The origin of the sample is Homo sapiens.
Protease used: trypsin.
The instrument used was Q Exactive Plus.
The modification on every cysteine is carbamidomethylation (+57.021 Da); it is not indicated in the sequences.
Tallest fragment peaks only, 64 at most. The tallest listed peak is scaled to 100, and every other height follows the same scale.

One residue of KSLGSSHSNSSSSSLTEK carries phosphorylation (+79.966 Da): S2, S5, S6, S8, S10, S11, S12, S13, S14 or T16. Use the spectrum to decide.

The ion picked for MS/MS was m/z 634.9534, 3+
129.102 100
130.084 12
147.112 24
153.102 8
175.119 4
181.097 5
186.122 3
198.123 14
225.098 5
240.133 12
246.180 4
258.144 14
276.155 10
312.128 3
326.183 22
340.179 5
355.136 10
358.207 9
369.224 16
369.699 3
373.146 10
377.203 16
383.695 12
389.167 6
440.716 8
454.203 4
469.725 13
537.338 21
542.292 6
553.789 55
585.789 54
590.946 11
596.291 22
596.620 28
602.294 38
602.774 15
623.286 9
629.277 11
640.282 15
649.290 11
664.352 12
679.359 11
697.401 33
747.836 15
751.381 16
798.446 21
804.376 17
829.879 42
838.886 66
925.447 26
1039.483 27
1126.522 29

Modified at S2: KS(+79.97)LGSSHSNSSSSSLTEK. Compatible with y15^2 at 747.836 and y16^2 at 804.376: S2. Not compatible: S5. The fragment evidence, y15^2 at 747.836 and y16^2 at 804.376, agrees with S2 but not with S6. When tested against y15^2 at 747.836, y16^2 at 804.376 and y11 at 1126.522, the placement at S2 holds and the placement at S8 does not.

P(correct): 95%
Assignments: y1-18 (129.102) | y17-98^2 (838.886) | b17-98^2 (829.879) | prec-98^3 (602.294) | y11 (1126.522) | y10 (1039.483) | y9 (925.447) | y1 (147.112) | y16^2 (804.376) | y3 (377.203) | y7 (751.381) | y15^2 (747.836) | b2-98 (198.123) | y2-18 (258.144) | y6 (664.352) | b8-98^2 (383.695) | b7-98 (679.359) | prec-17^3 (629.277) | y2 (276.155) | y12-18^2 (623.286) | b9-98^2 (440.716) | b6-98 (542.292) | b7^2 (389.167) | b7-98^2 (340.179) | int SH (225.098) | b6-17^2 (312.128)